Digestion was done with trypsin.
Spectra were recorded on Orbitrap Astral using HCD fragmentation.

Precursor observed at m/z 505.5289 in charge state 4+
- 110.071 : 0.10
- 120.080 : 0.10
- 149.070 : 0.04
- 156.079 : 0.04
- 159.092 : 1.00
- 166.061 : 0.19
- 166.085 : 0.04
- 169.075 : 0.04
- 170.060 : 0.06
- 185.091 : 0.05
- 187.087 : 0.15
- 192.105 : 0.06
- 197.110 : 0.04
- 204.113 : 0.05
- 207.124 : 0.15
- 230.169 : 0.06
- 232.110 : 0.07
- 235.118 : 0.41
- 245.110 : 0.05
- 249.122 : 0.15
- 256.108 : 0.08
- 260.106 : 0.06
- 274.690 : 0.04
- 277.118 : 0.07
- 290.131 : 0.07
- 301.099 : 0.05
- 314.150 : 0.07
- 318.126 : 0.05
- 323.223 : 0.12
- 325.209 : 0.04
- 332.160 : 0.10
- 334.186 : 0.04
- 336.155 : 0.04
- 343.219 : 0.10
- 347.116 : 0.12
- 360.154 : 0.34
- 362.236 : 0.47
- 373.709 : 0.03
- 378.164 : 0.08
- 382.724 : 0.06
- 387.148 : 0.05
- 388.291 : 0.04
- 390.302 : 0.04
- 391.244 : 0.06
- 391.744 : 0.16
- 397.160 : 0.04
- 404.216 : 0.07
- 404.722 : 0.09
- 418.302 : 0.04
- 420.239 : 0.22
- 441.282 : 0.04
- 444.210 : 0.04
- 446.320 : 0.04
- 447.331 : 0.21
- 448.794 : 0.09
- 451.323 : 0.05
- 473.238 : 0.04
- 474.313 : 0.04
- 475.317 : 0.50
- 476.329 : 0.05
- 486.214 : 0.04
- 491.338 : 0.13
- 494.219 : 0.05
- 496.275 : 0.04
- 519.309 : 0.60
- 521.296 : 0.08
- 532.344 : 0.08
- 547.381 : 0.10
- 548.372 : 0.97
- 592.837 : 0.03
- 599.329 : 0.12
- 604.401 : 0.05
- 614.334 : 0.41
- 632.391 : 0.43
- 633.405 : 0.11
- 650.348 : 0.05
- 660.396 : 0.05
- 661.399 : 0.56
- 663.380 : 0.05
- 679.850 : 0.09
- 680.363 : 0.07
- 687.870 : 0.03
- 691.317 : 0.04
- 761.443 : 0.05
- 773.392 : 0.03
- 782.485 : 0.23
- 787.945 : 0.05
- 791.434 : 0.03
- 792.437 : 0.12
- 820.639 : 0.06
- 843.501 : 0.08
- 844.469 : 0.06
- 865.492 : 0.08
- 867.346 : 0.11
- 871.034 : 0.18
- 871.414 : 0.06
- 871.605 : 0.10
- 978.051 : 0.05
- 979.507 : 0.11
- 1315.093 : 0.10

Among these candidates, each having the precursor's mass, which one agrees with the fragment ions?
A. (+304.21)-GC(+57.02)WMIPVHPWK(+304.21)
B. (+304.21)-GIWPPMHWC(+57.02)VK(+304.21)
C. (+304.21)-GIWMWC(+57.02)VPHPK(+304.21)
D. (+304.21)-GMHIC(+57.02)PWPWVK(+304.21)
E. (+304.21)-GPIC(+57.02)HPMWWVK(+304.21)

The answer is C, (+304.21)-GIWMWC(+57.02)VPHPK(+304.21). Totals of matched b and y ions: 2 for A, 5 for B, 14 for C, 2 for D and 2 for E.

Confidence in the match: 0.99
Peak identities: y1 (451.323) | y2 (548.372) | y2(2+) (274.690) | y3(2+) (343.219) | y4 (782.485) | y4(2+) (391.744) | y5(2+) (441.282) | y6(2+) (521.296) | y7(2+) (614.334) | y8(2+) (679.850) | b1 (362.236) | b2 (475.317) | b3 (661.399) | b4 (792.437) | a2 (447.331) | a3 (633.405) | internal PH-CO (207.124) | internal C(+57.02)V-CO (232.110) | internal PH (235.118) | internal C(+57.02)V (260.106) | internal WM-CO (290.131) | internal WM (318.126) | internal VPH (334.186) | internal WC(+57.02) (347.116) | internal C(+57.02)VPH (494.219) | immonium H (110.071) | immonium W (159.092)